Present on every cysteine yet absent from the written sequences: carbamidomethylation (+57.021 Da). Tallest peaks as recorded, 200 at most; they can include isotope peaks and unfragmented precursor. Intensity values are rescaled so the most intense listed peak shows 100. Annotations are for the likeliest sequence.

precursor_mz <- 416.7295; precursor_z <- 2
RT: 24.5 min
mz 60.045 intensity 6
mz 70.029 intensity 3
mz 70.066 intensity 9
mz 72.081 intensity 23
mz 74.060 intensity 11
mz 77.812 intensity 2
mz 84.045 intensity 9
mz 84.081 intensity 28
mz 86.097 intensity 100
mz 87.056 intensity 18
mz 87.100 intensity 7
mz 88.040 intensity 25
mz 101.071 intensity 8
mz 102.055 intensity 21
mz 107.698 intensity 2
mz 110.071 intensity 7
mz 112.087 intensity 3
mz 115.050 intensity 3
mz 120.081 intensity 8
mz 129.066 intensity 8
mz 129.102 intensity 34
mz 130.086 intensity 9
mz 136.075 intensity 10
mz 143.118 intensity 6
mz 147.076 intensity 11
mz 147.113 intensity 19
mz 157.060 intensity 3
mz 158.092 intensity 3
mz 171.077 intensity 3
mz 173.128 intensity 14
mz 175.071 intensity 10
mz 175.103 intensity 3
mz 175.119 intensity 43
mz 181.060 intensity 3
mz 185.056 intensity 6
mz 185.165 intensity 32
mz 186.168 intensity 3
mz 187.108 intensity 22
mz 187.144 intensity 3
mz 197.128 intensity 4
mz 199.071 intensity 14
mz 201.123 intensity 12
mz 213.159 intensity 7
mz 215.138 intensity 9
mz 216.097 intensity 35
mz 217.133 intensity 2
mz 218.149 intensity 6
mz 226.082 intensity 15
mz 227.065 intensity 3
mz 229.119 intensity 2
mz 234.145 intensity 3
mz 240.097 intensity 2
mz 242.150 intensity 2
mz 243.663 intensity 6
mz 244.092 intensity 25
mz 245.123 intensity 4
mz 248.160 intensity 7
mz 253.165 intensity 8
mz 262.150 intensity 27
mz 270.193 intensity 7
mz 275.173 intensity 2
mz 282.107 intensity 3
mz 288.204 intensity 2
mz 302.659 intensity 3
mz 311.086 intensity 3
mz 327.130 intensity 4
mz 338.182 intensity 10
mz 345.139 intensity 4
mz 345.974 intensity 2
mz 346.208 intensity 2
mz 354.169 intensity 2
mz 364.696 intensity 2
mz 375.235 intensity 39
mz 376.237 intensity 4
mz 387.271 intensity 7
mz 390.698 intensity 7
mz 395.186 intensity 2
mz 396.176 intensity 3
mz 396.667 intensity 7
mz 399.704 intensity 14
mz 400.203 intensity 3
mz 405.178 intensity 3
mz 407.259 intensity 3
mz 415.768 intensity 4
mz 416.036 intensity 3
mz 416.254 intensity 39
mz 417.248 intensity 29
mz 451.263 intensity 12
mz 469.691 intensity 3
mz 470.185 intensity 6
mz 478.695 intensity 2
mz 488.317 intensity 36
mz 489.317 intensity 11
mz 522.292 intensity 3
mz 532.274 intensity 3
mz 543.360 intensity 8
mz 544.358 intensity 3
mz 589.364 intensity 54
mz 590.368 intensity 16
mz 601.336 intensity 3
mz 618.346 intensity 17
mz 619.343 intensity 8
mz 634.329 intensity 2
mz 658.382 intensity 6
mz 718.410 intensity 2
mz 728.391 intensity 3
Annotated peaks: 60.045 -> imm(S); 74.060 -> imm(T); 84.045 -> imm(E-H2O); 86.097 -> imm(L/I); 87.056 -> a1; 87.100 -> imm(L/I) isotope; 102.055 -> imm(E); 112.087 -> imm(R-NH3); 158.092 -> y1-NH3; 173.128 -> internal-IS-CO; 175.119 -> y1; 187.144 -> internal-TL-CO; 197.128 -> internal-TL-H2O; 201.123 -> internal-IS; 215.138 -> internal-TL; 216.097 -> a2; 226.082 -> b2-H2O; 227.065 -> b2-NH3; 244.092 -> b2; 245.123 -> y2-NH3; 262.150 -> y2; 327.130 -> b3-H2O; 345.139 -> b3; 375.235 -> y3; 376.237 -> y3 isotope; 488.317 -> y4; 489.317 -> y4 isotope; 589.364 -> y5; 590.368 -> y5 isotope; 718.410 -> y6
ID: NETLISR, very high, 99%
Molecular formula: C34H61N11O13
Precursor error: -0.7 ppm
Share of listed intensity explained: 47%
Backbone bonds with an ion: 6 of 6
Taxon: Nasonia vitripennis
Neutral mass: 831.444 Da
Residues whose order the peaks leave open: none

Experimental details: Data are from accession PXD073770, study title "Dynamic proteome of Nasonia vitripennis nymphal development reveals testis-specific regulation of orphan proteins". Species sampled: Nasonia vitripennis. The sample was digested using trypsin. The experiment used Q Exactive HF as its mass spectrometer.